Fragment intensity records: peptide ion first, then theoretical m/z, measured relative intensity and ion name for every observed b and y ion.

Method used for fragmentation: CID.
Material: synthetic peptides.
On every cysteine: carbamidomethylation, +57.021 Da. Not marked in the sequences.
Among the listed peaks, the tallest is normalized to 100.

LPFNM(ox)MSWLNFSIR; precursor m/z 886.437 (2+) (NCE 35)
  288.20/3 "y2"
  358.21/4 "b3"
  375.24/28 "y3"
  472.26/5 "b4"
  511.77/6 "y8++"
  522.30/25 "y4"
  619.29/10 "b5"
  636.35/48 "y5"
  650.81/1 "y10++"
  707.83/4 "y11++"
  749.43/41 "y6"
  750.33/23 "b6"
  781.37/13 "y12++"
  829.89/100 "y13++"
  837.36/8 "b7"
  935.51/32 "y7"
  1022.54/51 "y8"
  1023.44/38 "b8"
  1136.53/7 "b9"
  1153.58/35 "y9"
  1250.57/9 "b10"
  1300.62/10 "y10"
  1397.64/15 "b11"
  1414.66/13 "y11"
  1561.73/13 "y12"
  1597.75/3 "b13"

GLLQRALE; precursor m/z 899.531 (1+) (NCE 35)
  284.20/7 "b3"
  412.26/3 "b4"
  488.28/13 "y4"
  568.36/95 "b5"
  616.34/9 "y5"
  639.39/42 "b6"
  729.43/9 "y6"
  752.48/100 "b7"
  842.51/5 "y7"

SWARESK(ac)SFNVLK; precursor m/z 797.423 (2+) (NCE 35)
  260.20/13 "y2"
  274.12/4 "b2"
  345.16/9 "b3"
  359.27/8 "y3"
  439.26/1 "y7++"
  444.22/2 "b7++"
  473.31/14 "y4"
  482.78/1 "y8++"
  487.74/5 "b8++"
  501.26/10 "b4"
  547.30/3 "y9++"
  561.27/5 "b9++"
  618.29/46 "b10++"
  620.38/10 "y5"
  625.35/7 "y10++"
  630.30/12 "b5"
  660.87/10 "y11++"
  667.83/100 "b11++"
  707.41/17 "y6"
  717.33/12 "b6"
  724.37/8 "b12++"
  753.91/5 "y12++"
  877.51/6 "y7"
  887.44/53 "b7"
  964.55/13 "y8"
  974.47/25 "b8"
  1093.59/17 "y9"
  1121.54/35 "b9"
  1235.58/40 "b10"
  1249.69/9 "y10"
  1320.73/3 "y11"
  1334.65/82 "b11"
  1447.73/64 "b12"

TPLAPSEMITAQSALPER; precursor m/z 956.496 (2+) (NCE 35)
  312.19/6 "b3"
  383.23/20 "b4"
  401.21/44 "y3"
  514.30/20 "y4"
  567.31/1 "b6"
  585.34/7 "y5"
  672.37/18 "y6"
  673.34/7 "y12++"
  696.36/4 "b7"
  765.39/28 "y14++"
  800.43/24 "y7"
  827.40/7 "b8"
  857.45/1 "y16++"
  871.46/16 "y8"
  905.97/7 "y17++"
  940.48/14 "b9"
  972.51/34 "y9"
  1041.53/4 "b10"
  1085.59/16 "y10"
  1112.57/5 "b11"
  1216.64/15 "y11"
  1240.62/8 "b12"
  1327.66/3 "b13"
  1345.68/4 "y12"
  1398.69/8 "b14"
  1432.71/5 "y13"
  1511.78/24 "b15"
  1529.76/100 "y14"
  1600.80/9 "y15"
  1713.88/2 "y16"
  1737.87/1 "b17"

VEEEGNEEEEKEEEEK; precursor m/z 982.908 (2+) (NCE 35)
  358.16/3 "b3"
  405.20/11 "y3"
  487.20/9 "b4"
  525.24/1 "y8++"
  534.24/28 "y4"
  544.22/2 "b5"
  654.28/5 "y10++"
  658.27/5 "b6"
  663.28/48 "y5"
  711.30/5 "y11++"
  716.29/2 "b12++"
  739.81/53 "y12++"
  787.31/14 "b7"
  791.38/62 "y6"
  804.33/54 "y13++"
  845.33/12 "b14++"
  868.85/100 "y14++"
  909.86/6 "b15++"
  916.35/20 "b8"
  920.42/64 "y7"
  933.37/33 "y15++"
  1045.40/13 "b9"
  1049.46/62 "y8"
  1174.44/26 "b10"
  1178.51/65 "y9"
  1302.53/12 "b11"
  1307.55/51 "y10"
  1421.59/30 "y11"
  1431.58/32 "b12"
  1478.61/69 "y12"
  1560.62/39 "b13"
  1607.66/13 "y13"
  1689.66/53 "b14"
  1736.70/8 "y14"
  1818.70/27 "b15"

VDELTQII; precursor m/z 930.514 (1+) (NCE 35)
  344.15/1 "b3"
  373.24/2 "y3"
  457.23/6 "b4"
  474.29/2 "y4"
  558.28/3 "b5"
  587.38/3 "y5"
  686.34/24 "b6"
  716.42/2 "y6"
  799.42/100 "b7"

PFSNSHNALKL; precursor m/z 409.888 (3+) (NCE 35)
  132.10/8 "y1"
  245.13/17 "b2"
  260.20/13 "y2"
  332.16/2 "b3"
  335.65/24 "b6++"
  348.21/7 "y6++"
  373.28/8 "y3"
  391.73/5 "y7++"
  392.67/30 "b7++"
  428.19/28 "b8++"
  444.32/13 "y4"
  446.20/2 "b4"
  448.75/5 "y8++"
  484.73/12 "b9++"
  492.27/100 "y9++"
  533.24/3 "b5"
  548.78/21 "b10++"
  558.36/58 "y5"
  565.80/70 "y10++"
  670.29/4 "b6"
  695.42/1 "y6"
  782.45/2 "y7"
  855.37/4 "b8"
  968.46/12 "b9"

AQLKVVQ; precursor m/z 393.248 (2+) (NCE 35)
  147.08/20 "y1"
  200.10/43 "b2"
  221.14/5 "b4++"
  246.14/7 "y2"
  293.70/2 "y5++"
  313.19/13 "b3"
  320.21/3 "b6++"
  345.21/3 "y3"
  357.73/10 "y6++"
  441.28/3 "b4"
  473.31/21 "y4"
  540.35/23 "b5"
  586.39/100 "y5"
  639.42/42 "b6"

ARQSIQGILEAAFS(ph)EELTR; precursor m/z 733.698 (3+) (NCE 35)
  228.15/1 "b2"
  259.65/1 "y4++"
  276.17/20 "y2"
  324.17/2 "y5++"
  342.69/1 "b6++"
  356.20/7 "b3"
  371.20/7 "b7++"
  389.25/22 "y3"
  407.67/3 "y6++"
  427.75/13 "b8++"
  443.24/3 "b4"
  481.20/8 "y7++"
  484.29/14 "b9++"
  516.72/12 "y8++"
  518.29/14 "y4"
  548.81/23 "b10++"
  552.24/17 "y9++"
  556.32/12 "b5"
  584.33/21 "b11++"
  616.76/5 "y10++"
  619.85/57 "b12++"
  647.34/23 "y5"
  673.31/12 "y11++"
  684.38/80 "b6"
  693.38/48 "b13++"
  741.40/1 "b7"
  758.36/6 "y13++"
  776.88/3 "b14++"
  814.33/37 "y6"
  822.39/4 "y14++"
  841.40/6 "b15++"
  854.48/20 "b8"
  878.93/6 "y15++"
  905.92/53 "b16++"
  922.45/12 "y16++"
  961.40/48 "y7"
  962.46/100 "b17++"
  967.57/11 "b9"
  986.47/3 "y17++"
  1012.99/30 "b18++"
  1032.44/16 "y8"
  1096.61/6 "b10"
  1103.48/12 "y9"
  1167.65/4 "b11"
  1232.52/4 "y10"
  1238.69/8 "b12"
  1345.60/2 "y11"